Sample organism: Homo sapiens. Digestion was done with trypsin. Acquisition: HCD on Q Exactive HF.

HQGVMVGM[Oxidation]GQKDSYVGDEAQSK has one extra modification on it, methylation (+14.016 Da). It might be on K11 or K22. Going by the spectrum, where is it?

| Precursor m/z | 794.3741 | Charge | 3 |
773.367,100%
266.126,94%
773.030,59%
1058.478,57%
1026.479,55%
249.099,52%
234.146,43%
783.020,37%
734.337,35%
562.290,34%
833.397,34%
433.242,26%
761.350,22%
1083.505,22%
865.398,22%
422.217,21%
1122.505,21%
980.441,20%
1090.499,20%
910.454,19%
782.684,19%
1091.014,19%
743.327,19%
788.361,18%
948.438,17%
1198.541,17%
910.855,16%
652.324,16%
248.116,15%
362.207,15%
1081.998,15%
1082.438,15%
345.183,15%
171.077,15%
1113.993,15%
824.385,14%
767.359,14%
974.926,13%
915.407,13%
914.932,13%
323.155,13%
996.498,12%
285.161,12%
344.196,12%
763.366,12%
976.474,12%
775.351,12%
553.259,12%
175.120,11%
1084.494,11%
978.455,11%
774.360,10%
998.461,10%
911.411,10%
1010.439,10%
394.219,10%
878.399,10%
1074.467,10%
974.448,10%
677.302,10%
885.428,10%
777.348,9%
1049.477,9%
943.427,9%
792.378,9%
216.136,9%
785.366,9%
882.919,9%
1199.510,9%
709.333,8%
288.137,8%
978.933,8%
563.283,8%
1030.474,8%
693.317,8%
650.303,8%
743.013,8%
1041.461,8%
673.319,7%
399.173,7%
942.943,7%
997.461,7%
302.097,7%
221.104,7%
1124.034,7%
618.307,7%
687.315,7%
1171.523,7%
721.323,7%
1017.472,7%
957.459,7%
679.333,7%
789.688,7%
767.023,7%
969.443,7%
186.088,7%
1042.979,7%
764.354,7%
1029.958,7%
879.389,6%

Fits K11, not K22: y2 at 234.146, y5 at 562.290 and y7 at 734.337. The site of modification is K11; the peptide is HQGVMVGM[Oxidation]GQK[Methyl]DSYVGDEAQSK.

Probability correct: 85%
Explained peaks: 773.367 parent-CH4SO^3 iso1; 266.126 b2; 773.030 parent-CH4SO^3; 1058.478 y20^2; 249.099 b2-NH3; 234.146 y2; 734.337 y7; 562.290 y5; 833.397 y8; 433.242 y4; 1083.505 y10; 865.398 y16^2; 422.217 b4; 1122.505 y21^2; 980.441 y18^2; 788.361 parent-H2O^3; 1198.541 y11; 652.324 b6; 248.116 b2-H2O; 362.207 y3; 345.183 y3-NH3; 1113.993 y21-NH3^2; 824.385 b15^2; 974.926 b18^2; 914.932 y17^2; 344.196 y3-H2O; 763.366 y14^2; 553.259 b5; 978.455 y9-H2O; 1010.439 b19^2; 394.219 a4; 1074.467 b20^2; 677.302 y6; 1049.477 y20-H2O^2; 792.378 b8-CH4SO; 216.136 y2-H2O; 882.919 y17-CH4SO^2; 709.333 b7; 288.137 int(GVM); 693.317 b13^2; 1041.461 b10; 302.097 int(GDE); 186.088 int(QG); 1029.958 y19^2